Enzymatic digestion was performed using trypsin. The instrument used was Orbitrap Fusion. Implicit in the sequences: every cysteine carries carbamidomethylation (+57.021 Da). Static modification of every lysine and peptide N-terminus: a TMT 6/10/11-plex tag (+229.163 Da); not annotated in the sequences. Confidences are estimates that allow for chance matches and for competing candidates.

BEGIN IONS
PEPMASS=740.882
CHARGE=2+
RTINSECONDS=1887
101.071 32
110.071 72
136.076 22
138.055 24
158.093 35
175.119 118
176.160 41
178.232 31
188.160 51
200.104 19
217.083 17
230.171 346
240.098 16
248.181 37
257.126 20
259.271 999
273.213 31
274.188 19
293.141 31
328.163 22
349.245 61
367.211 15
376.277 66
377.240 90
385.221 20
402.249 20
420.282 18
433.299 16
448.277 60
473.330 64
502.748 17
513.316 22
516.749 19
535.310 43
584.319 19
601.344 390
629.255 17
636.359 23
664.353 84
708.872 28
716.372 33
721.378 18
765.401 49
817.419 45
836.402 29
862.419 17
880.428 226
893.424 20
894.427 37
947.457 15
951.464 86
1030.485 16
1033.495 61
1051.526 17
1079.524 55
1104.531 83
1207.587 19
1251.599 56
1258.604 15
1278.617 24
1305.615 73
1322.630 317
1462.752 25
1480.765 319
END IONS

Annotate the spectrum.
[(175.119, "y1 +R"), (274.188, "y2 +V"), (402.249, "y3 +Q"), (601.344, "y5 +AQ"), (716.372, "y6 +D"), (817.419, "y7 +T"), (1033.495, "y9 +SE"), (1104.531, "y10 +A"), (377.240, "b1 +F"), (448.277, "b2 +A"), (535.310, "b3 +S"), (664.353, "b4 +E"), (765.401, "b5 +T"), (880.428, "b6 +D"), (951.464, "b7 +A"), (1079.524, "b8 +Q"), (1207.587, "b9 +Q"), (158.093, "y1-17"), (385.221, "y3-17"), (584.319, "y5-17"), (862.419, "b6-18"), (349.245, "a1"), (420.282, "a2"), (636.359, "a4"), (1051.526, "a8"), (1480.765, "precursor"), (328.163, "internal AQQ"), (101.071, "imm Q"), (230.171, "cleaved tag")]

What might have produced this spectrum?
- FASETDAQQVR (0.99)

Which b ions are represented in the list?
b1, b2, b3, b4, b5, b6, b7, b8 and b9.

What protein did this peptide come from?
Small, acid-soluble spore protein gamma-type (P84585), residues 58 to 68 (not unique: other genes encoding it, 1).

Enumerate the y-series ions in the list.
y1, y2, y3, y5, y6, y7, y9 and y10.